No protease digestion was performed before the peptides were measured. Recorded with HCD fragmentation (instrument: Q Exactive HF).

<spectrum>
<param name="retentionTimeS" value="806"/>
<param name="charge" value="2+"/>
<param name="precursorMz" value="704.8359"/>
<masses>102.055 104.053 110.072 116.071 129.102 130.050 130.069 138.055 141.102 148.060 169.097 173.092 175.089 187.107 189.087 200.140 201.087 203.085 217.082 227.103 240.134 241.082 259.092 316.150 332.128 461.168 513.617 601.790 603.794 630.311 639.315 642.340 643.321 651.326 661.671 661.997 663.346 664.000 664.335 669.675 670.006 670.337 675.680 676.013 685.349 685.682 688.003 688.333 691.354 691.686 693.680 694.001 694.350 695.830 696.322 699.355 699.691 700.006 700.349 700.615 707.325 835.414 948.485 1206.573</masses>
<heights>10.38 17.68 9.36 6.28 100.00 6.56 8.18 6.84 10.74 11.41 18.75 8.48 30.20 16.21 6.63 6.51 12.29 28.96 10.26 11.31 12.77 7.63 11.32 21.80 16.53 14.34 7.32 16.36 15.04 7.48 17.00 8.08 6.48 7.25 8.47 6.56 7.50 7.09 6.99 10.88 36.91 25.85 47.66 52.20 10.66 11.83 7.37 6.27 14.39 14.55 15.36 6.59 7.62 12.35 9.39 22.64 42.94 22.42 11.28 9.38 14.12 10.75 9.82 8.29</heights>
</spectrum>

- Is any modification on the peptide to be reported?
  No, there is none to report.

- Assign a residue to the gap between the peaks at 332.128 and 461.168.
  The distance between the peaks is 129.040, which fits the residue mass of glutamate (E), 129.043.

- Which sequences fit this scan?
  {"MAEELKKEQDTS": "99%"}

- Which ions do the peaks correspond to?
  707.325 y6+, 835.414 y7+ +K, 948.485 y8+ +L, 1206.573 y10+ +EE, 603.794 y10++, 639.315 y11++ +A, 203.085 b2+ +MA, 332.128 b3+ +E, 461.168 b4+ +E, 601.790 b10++, 189.087 y2-H2O+, 630.311 y11-H2O++, 175.089 a2+, 695.830 precursor-H2O++, 696.322 precursor-NH3++, 102.055 immonium E, 104.053 immonium M